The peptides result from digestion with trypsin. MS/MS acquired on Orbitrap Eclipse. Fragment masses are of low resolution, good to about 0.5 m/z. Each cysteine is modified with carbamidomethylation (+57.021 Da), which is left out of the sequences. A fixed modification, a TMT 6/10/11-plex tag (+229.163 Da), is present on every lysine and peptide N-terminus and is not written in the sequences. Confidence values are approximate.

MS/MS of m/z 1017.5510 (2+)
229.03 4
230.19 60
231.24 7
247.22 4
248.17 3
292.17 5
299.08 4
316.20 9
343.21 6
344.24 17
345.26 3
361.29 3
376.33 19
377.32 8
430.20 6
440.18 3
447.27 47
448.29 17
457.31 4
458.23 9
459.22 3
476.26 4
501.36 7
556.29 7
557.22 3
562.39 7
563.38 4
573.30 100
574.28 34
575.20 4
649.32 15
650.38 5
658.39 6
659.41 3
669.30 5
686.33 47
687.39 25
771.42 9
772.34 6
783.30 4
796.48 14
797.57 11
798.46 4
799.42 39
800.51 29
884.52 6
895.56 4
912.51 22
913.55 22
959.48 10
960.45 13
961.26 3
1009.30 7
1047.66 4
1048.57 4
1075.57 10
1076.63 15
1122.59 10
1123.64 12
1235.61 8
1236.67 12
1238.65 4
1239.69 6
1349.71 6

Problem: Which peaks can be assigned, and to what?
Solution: y(1) +K = 376.33; y(2) +A = 447.27; y(3) +D = 562.39; y(4) +S = 649.32; y(5) +F = 796.48; y(6) +Y = 959.48; y(7) +Y = 1122.59; y(8) +L = 1235.61; b(1) +N = 344.24; b(2) +N = 458.23; b(3) +D = 573.30; b(4) +L = 686.33; b(5) +I = 799.42; b(6) +L = 912.51; b(7) +Y = 1075.57; b(8) +Y = 1238.65; b(2)-H2O = 440.18; b(3)-NH3 = 556.29; b(4)-NH3 = 669.30; b(6)-NH3 = 895.56; a(1) = 316.20; a(4) = 658.39; a(5) = 771.42; a(6) = 884.52; a(7) = 1047.66; y(2) isotope = 448.29; b(2) isotope = 459.22; b(3) isotope = 574.28; y(4) isotope = 650.38; b(4) isotope = 687.39

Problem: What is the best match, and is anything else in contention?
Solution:
1. NNDLILYYFSDAK | near certain

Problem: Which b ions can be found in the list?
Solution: b1, b2, b3, b4, b5, b6, b7 and b8.